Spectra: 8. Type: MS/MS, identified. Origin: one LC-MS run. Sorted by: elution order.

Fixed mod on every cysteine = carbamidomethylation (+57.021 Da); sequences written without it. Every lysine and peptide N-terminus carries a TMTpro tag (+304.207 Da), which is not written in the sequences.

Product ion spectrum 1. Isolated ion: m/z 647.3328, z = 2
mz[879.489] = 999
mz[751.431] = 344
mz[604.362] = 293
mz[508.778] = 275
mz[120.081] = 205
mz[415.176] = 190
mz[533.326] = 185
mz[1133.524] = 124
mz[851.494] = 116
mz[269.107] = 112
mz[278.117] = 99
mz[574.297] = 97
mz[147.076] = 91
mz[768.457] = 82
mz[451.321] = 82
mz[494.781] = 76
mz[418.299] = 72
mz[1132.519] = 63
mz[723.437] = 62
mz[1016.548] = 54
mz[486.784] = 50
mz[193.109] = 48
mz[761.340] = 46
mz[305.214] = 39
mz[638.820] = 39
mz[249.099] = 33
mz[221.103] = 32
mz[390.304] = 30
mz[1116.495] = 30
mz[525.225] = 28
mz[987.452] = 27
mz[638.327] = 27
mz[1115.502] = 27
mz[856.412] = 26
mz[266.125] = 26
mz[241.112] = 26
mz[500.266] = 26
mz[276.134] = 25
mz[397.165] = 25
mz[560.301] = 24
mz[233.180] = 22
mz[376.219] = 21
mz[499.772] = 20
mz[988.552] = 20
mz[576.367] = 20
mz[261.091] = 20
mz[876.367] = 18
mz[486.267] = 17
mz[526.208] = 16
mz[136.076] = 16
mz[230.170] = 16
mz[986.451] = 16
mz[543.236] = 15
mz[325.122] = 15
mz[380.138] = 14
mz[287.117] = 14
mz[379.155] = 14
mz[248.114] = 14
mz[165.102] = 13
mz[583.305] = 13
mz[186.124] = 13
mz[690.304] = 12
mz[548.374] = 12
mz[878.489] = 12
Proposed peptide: IDAFQHMQ (almost certain)
Precursor mass error: +0.2 ppm
Share of listed intensity explained: 79%
Bonds covered: 7 of 7
Source protein: Serine/threonine-protein kinase mTOR (Mtor, Q9JLN9)
Protein positions: 1711-1718
Organism: Mus musculus
Residues the ladder does not order: none
Peaks accounted for: 120.081 imm. F, 147.076 y1, 241.112 int(HM-28), 261.091 y2-17, 266.125 int(QH), 269.107 int(HM), 276.134 int(FQ), 278.117 y2, 305.214 whole tag, 390.304 a1, 397.165 y3-18, 415.176 y3, 418.299 b1, 499.772 b6-18(2+), 500.266 b6-17(2+), 508.778 b6(2+), 525.225 y4-18, 526.208 y4-17, 533.326 b2, 543.236 y4, 574.297 b7(2+), 576.367 a3, 604.362 b3, 638.327 parent-18(2+), 638.820 parent-17(2+), 690.304 y5, 723.437 a4, 751.431 b4, 761.340 y6, 851.494 a5, 876.367 y7, 879.489 b5, 988.552 a6, 1016.548 b6

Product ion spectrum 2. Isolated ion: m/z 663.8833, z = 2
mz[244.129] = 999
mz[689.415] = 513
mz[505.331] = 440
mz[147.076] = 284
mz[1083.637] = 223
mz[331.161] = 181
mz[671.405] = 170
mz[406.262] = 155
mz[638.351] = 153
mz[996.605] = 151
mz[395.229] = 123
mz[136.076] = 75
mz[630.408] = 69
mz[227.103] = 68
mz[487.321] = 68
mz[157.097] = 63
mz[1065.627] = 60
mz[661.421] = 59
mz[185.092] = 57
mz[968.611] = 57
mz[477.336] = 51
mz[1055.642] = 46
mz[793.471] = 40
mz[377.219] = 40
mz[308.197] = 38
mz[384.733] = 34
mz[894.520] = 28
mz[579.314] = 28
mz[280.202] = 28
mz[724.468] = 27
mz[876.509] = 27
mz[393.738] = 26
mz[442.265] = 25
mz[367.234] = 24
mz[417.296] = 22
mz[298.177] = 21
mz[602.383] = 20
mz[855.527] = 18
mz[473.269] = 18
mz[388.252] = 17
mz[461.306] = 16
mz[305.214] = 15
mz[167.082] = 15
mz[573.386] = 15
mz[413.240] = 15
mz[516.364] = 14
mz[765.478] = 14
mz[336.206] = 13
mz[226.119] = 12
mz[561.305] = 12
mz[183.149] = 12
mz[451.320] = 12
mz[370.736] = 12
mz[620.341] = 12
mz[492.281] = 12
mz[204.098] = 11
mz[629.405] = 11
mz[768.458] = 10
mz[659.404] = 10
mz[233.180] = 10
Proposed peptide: TVPSPPISPQ (almost certain)
Precursor mass error: +0.4 ppm
Share of listed intensity explained: 86%
Bonds covered: 7 of 9
Source protein: E3 ubiquitin-protein ligase UBR4 (Ubr4, A2AN08)
Protein positions: 205-214
Organism: Mus musculus
Residues the ladder does not order: P5-I7
Peaks accounted for: 147.076 y1, 157.097 int(PS-28), 167.082 int(PS-18), 185.092 int(PS), 226.119 y2-18, 227.103 y2-17, 244.129 y2, 298.177 int(PIS), 305.214 whole tag, 308.197 int(PPI), 331.161 y3, 395.229 int(SPPI), 406.262 b1, 477.336 a2, 487.321 b2-18, 492.281 int(PSPPI), 505.331 b2, 579.314 int(PSPPIS), 602.383 b3, 620.341 y6-18, 638.351 y6, 661.421 a4, 671.405 b4-18, 689.415 b4, 768.458 b5-18, 968.611 a7, 996.605 b7, 1055.642 a8, 1065.627 b8-18, 1083.637 b8

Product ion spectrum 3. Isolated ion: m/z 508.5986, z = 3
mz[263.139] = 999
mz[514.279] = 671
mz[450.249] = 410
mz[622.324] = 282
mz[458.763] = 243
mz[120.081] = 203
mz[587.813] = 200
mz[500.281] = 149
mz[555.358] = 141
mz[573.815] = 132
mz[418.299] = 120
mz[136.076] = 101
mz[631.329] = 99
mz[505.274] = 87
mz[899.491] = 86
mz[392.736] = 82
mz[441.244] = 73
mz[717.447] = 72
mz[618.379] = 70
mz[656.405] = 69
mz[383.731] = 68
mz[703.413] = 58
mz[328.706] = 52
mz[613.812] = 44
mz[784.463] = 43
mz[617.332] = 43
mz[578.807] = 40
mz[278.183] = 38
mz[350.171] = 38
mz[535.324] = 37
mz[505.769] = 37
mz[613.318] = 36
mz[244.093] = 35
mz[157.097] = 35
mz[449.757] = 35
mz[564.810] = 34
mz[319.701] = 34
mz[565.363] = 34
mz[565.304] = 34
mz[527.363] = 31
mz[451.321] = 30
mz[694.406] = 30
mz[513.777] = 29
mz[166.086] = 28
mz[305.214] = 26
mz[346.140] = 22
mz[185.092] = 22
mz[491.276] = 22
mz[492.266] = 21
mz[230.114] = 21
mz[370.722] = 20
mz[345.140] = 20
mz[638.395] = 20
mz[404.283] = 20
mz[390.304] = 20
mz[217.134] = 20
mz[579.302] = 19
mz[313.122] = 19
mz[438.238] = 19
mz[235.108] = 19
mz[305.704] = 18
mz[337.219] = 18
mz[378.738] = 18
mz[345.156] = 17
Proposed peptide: LHTQDQFSPF (almost certain)
Precursor mass error: -0.1 ppm
Share of listed intensity explained: 74%
Bonds covered: 9 of 9
Source protein: Methylcrotonoyl-CoA carboxylase subunit alpha, mitochondrial (Mccc1, Q99MR8)
Protein positions: 524-533
Organism: Mus musculus
Residues the ladder does not order: none
Peaks accounted for: 120.081 imm. F, 157.097 int(SP-28), 166.086 y1, 185.092 int(SP), 230.114 int(TQ), 235.108 int(FS), 244.093 int(QD), 263.139 y2, 278.183 b2(2+), 305.214 whole tag, 319.701 b3-18(2+), 328.706 b3(2+), 345.140 int(TQD), 350.171 y3, 383.731 b4-18(2+), 390.304 a1, 392.736 b4(2+), 418.299 b1, 441.244 b5-18(2+), 450.249 b5(2+), 505.274 b6-18(2+), 505.769 b6-17(2+), 514.279 b6(2+), 527.363 a2, 555.358 b2, 578.807 b7-18(2+), 579.302 b7-17(2+), 587.813 b7(2+), 622.324 b8-18(2+), 631.329 b8(2+), 638.395 b3-18, 656.405 b3, 784.463 b4, 899.491 b5

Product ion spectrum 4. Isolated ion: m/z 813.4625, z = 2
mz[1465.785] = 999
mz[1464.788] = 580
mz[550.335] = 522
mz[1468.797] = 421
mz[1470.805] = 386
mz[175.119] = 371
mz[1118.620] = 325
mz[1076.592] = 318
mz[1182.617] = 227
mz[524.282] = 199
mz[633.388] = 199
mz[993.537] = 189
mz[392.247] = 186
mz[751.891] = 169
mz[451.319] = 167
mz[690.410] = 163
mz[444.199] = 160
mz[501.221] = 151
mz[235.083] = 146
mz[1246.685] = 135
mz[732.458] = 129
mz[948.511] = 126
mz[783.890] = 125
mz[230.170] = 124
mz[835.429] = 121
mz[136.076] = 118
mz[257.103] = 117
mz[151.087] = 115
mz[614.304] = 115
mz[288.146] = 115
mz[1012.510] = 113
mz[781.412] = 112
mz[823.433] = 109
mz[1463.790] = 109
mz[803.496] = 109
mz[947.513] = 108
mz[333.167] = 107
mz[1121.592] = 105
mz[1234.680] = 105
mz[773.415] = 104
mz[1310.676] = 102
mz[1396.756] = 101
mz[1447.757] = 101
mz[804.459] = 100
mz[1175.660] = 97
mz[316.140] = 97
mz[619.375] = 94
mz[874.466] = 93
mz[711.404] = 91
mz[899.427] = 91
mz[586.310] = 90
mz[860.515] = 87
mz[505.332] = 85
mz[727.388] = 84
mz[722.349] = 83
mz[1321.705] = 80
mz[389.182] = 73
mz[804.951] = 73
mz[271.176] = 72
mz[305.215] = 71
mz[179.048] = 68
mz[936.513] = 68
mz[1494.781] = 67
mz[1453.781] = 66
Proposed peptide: SLQGIGTDVYLR (almost certain)
Precursor mass error: -0.3 ppm
Share of listed intensity explained: 31%
Bonds covered: 9 of 11
Source protein: Branched-chain alpha-ketoacid dehydrogenase kinase (Bckdk, O55028)
Protein positions: 388-399
Organism: Mus musculus
Residues the ladder does not order: T7-D8, Y10-L11
Peaks accounted for: 136.076 imm. Y, 175.119 y1, 271.176 y2-17, 305.215 whole tag, 392.247 b1, 505.332 b2, 550.335 y4, 633.388 b3, 690.410 b4, 803.496 b5, 804.459 parent-18(2+), 804.951 parent-17(2+), 823.433 y7, 860.515 b6, 936.513 y8, 993.537 y9, 1076.592 b8, 1121.592 y10, 1175.660 b9, 1234.680 y11, 1321.705 b10-17

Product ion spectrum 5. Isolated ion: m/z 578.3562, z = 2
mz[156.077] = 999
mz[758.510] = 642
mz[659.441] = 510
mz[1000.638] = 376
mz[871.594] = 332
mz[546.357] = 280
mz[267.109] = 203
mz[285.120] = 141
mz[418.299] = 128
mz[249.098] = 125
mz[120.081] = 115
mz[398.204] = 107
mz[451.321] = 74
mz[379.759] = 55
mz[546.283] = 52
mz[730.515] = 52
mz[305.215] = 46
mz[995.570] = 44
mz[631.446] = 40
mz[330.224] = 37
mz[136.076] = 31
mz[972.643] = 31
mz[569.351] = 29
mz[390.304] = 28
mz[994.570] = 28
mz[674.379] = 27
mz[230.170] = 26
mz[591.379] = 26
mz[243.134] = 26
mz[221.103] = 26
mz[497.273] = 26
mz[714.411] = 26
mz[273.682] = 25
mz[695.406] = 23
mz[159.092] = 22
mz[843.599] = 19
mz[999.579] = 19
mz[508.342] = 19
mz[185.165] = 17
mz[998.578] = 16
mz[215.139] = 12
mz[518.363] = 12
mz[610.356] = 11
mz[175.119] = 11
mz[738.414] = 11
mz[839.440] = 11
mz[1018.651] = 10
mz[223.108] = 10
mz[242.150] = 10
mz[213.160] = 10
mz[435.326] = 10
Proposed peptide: LQLVLEH (almost certain)
Precursor mass error: -0.5 ppm
Share of listed intensity explained: 82%
Bonds covered: 6 of 6
Source protein: RUS family member 1 (Rusf1, Q91W34)
Protein positions: 290-296
Organism: Mus musculus
Residues the ladder does not order: none
Peaks accounted for: 156.077 y1, 185.165 int(LV-28), 213.160 int(LV), 215.139 int(LE-28), 242.150 int(QL), 243.134 int(LE), 267.109 y2-18, 285.120 y2, 305.215 whole tag, 390.304 a1, 398.204 y3, 418.299 b1, 497.273 y4, 518.363 a2, 546.357 b2, 569.351 parent-18(2+), 610.356 y5, 631.446 a3, 659.441 b3, 730.515 a4, 738.414 y6, 758.510 b4, 843.599 a5, 871.594 b5, 972.643 a6, 1000.638 b6

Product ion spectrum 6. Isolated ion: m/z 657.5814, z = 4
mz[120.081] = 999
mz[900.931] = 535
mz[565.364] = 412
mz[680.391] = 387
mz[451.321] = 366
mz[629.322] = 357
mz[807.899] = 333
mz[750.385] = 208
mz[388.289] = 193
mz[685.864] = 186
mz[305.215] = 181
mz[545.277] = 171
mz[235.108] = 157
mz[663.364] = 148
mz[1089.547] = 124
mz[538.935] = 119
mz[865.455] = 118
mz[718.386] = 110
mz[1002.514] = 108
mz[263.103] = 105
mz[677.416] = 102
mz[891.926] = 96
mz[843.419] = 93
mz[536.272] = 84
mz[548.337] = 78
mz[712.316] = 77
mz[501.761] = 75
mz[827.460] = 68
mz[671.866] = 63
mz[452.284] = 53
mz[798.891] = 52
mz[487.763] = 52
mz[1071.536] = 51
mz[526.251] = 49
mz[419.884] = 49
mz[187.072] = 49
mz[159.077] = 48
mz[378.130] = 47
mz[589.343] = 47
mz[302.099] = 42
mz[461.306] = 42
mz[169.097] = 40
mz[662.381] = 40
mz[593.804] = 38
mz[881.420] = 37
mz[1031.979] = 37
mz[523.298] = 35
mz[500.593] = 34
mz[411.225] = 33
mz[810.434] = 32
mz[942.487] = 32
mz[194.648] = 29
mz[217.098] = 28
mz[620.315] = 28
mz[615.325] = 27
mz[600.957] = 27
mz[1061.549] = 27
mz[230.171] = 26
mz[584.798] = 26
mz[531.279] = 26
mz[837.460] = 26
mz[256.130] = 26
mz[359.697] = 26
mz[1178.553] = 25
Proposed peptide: FHEFHSPALEDADFDNK (almost certain)
Precursor mass error: +0.6 ppm
Share of listed intensity explained: 90%
Bonds covered: 16 of 16
Residues the ladder does not order: none
Peaks accounted for: 120.081 imm. F, 159.077 int(DA-28), 169.097 int(PA), 187.072 int(DA), 235.108 int(DF-28), 256.130 int(SPA), 263.103 int(DF), 302.099 int(DAD), 305.215 whole tag, 359.697 b3(2+), 378.130 int(DFD), 411.225 int(PALE), 419.884 b8(3+), 451.321 y1, 452.284 b1, 500.593 b10(3+), 501.761 b5(2+), 526.251 int(PALED), 536.272 b6-18(2+), 538.935 b11(3+), 545.277 b6(2+), 548.337 y2-17, 565.364 y2, 584.798 b7-18(2+), 589.343 b2, 593.804 b7(2+), 600.957 b13(3+), 620.315 b8-18(2+), 629.322 b8(2+), 662.381 y3-18, 663.364 y3-17, 680.391 y3, 685.864 b9(2+), 718.386 b3, 750.385 b10(2+), 798.891 b11-18(2+), 807.899 b11(2+), 810.434 y4-17, 827.460 y4, 837.460 a4, 843.419 b12(2+), 865.455 b4, 891.926 b13-18(2+), 900.931 b13(2+), 942.487 y5, 1002.514 b5, 1031.979 b15(2+), 1061.549 a6, 1071.536 b6-18, 1089.547 b6

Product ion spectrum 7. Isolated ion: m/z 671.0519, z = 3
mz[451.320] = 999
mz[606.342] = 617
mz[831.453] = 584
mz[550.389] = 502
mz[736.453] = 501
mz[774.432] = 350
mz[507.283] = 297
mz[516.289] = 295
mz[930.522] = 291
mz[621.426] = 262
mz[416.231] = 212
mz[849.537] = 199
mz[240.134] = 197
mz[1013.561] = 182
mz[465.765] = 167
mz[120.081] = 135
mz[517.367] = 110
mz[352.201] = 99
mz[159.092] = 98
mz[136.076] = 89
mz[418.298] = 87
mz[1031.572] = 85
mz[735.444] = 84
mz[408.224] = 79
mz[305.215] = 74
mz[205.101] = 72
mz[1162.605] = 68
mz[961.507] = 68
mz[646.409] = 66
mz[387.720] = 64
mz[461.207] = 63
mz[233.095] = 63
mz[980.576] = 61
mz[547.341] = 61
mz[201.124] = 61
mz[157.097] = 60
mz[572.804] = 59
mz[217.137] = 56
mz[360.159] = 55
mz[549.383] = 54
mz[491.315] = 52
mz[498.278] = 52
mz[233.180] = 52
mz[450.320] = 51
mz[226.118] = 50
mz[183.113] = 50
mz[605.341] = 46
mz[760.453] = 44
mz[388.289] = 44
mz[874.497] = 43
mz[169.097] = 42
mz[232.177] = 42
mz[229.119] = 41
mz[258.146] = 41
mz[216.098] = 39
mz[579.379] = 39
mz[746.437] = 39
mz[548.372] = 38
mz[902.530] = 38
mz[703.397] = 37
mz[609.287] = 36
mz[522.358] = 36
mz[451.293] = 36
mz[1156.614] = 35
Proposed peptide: SVDPAGVTMIDAVK (almost certain)
Precursor mass error: +1.1 ppm
Share of listed intensity explained: 67%
Bonds covered: 12 of 13
Source protein: E3 ubiquitin-protein ligase UBR4 (Ubr4, A2AN08)
Protein positions: 2406-2419
Organism: Mus musculus
Residues the ladder does not order: S1-V2
Peaks accounted for: 157.097 int(GV), 169.097 int(PA), 183.113 int(VT-18), 201.124 int(VT), 205.101 int(TM-28), 226.118 int(PAG), 229.119 int(ID), 233.095 int(TM), 240.134 int(GVT-18), 258.146 int(GVT), 305.215 whole tag, 360.159 int(MID), 451.320 y1, 461.207 int(TMID), 491.315 b2, 550.389 y2, 606.342 b3, 621.426 y3, 703.397 b4, 736.453 y4, 746.437 a5, 774.432 b5, 831.453 b6, 849.537 y5, 902.530 a7, 930.522 b7, 980.576 y6, 1013.561 b8-18, 1031.572 b8, 1162.605 b9

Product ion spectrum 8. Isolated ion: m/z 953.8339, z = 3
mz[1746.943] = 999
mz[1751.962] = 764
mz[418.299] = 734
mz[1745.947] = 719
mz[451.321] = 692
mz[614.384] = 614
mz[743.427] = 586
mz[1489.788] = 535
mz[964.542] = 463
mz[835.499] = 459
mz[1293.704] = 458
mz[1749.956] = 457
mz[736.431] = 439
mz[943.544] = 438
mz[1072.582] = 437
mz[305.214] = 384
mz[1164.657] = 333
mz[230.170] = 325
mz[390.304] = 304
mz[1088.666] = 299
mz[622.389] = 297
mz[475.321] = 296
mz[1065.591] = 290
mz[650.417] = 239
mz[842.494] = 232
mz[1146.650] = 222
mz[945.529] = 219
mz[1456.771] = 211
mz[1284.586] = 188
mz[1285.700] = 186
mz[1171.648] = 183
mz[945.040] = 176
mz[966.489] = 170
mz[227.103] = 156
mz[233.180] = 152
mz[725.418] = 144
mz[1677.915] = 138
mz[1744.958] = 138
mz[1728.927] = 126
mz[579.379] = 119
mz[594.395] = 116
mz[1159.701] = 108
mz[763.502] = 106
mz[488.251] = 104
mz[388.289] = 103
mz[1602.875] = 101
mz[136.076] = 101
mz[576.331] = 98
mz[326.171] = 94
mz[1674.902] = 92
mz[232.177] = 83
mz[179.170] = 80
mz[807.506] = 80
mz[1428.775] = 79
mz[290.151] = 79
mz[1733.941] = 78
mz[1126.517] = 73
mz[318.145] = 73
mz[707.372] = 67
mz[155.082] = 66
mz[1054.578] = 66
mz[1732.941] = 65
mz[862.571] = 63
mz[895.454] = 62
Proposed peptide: GDVMSTACGTPGYVAPEVLAQK (highly likely)
Precursor mass error: -0.2 ppm
Share of listed intensity explained: 17%
Bonds covered: 13 of 21
Source protein: Calcium/calmodulin-dependent protein kinase type 1D (Camk1d, Q8BW96)
Protein positions: 175-196
Organism: Mus musculus
Residues the ladder does not order: G1-V3, S5-T6, G9-T10, P11-V14, P16-E17
Peaks accounted for: 136.076 imm. Y, 305.214 whole tag, 451.321 y1, 576.331 b3, 579.379 y2, 650.417 y3, 707.372 b4, 763.502 y4, 862.571 y5, 895.454 b6, 966.489 b7, 1088.666 y7, 1126.517 b8, 1159.701 y8, 1284.586 b10

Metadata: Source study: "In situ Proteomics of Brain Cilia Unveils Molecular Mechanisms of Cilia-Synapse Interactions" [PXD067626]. Material from Mus musculus was analysed. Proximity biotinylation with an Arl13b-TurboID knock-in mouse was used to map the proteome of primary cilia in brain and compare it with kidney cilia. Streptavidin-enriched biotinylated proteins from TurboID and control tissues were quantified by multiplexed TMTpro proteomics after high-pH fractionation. Sample details: extract: streptavidin-enriched biotinylated proteins; fraction: fraction 6. Proteolytic enzyme: trypsin. Spectra were acquired by HCD fragmentation.